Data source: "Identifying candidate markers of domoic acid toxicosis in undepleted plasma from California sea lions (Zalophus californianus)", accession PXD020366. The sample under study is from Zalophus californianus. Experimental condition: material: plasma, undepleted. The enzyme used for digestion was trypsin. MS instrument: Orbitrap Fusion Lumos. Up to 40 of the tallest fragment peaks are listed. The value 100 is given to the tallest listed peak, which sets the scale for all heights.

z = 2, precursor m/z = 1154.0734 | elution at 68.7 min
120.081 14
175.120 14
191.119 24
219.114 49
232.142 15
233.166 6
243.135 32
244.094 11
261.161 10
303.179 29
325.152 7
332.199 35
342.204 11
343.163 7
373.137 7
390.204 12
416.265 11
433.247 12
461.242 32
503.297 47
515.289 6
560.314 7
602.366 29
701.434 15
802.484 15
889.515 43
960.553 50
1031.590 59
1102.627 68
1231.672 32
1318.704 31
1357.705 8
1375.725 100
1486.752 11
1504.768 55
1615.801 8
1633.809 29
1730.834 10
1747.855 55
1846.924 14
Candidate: AFLEVNEEGSEAAASTVVSIAGR, firm, 99%
Calculated monoisotopic mass: 2306.1390 Da | Share of listed intensity explained: 99% | Cleavages seen: 21 of 22 | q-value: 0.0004 | Protein: Antithrombin-III (SERPINC1, A0A6J2EUB4) | Location: 404-426 | Organism: Zalophus californianus
Matched peaks: 120.08: imm(F), 175.12: y(1), 191.12: a(2), 219.11: b(2), 232.14: y(2), 233.17: FL-CO internal, 243.14: LE internal, 244.09: NE internal, 261.16: FL internal, 303.18: y(3), 325.15: EVN-H2O internal, 332.20: b(3), 342.20: LEV internal, 343.16: EVN internal, 373.14: NEE internal, 390.20: FLE internal, 416.27: y(4), 433.25: a(4), 461.24: b(4), 503.30: y(5), 560.31: b(5), 602.37: y(6), 701.43: y(7), 802.48: y(8), 889.52: y(9), 960.55: y(10), 1031.59: y(11), 1102.63: y(12), 1231.67: y(13), 1318.70: y(14), 1357.71: y(15)-H2O, 1375.73: y(15), 1486.75: y(16)-H2O, 1504.77: y(16), 1615.80: y(17)-H2O, 1633.81: y(17), 1730.83: y(18)-NH3, 1747.86: y(18), 1846.92: y(19)